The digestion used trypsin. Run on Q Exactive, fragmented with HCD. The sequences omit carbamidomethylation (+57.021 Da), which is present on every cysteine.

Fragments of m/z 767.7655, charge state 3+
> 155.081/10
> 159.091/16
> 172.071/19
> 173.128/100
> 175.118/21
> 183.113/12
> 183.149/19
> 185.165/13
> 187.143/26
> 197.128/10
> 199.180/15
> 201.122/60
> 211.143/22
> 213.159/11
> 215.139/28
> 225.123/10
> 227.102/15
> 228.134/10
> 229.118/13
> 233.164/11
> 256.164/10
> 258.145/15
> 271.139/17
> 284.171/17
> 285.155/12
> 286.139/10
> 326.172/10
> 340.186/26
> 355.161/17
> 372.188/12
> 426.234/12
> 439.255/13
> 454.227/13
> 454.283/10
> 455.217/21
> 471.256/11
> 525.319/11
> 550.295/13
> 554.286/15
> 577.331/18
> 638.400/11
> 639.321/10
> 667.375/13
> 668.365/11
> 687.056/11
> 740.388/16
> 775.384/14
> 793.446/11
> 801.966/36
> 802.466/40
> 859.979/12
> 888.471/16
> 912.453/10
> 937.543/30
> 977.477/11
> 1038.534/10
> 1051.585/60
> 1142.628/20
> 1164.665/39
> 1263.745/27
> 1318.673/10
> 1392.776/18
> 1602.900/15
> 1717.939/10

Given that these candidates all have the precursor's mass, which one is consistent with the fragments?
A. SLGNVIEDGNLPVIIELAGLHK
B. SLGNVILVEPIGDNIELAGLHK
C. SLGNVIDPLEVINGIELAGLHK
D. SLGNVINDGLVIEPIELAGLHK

Option C. The b and y ion matches total 9 for A, 9 for B, 17 for C and 10 for D.

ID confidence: 99%
Fragment annotation:
173.128,a2+
1051.585,y10+
201.122,b2+
802.466,y15++ iso1
1164.665,y11+
801.966,y15++
937.543,y9+
1263.745,y12+
340.186,PLE internal
211.143,PL internal
172.071,GN internal
183.149,PL-CO internal
1392.776,y13+
355.161,b4-NH3+
284.171,y2+
271.139,GNV internal
1602.900,y15+
258.145,b3+
439.255,IDPL internal
185.165,VI-CO internal
454.227,b5-NH3+
229.118,ID internal
372.188,b4+
285.155,LGN internal
183.113,b2-H2O+
793.446,y15-NH3++
638.400,y6+
525.319,y5+
471.256,b5+
213.159,VI internal
1717.939,y16+
228.134,IN internal
326.172,IDP internal
1038.534,b10+
454.283,y4+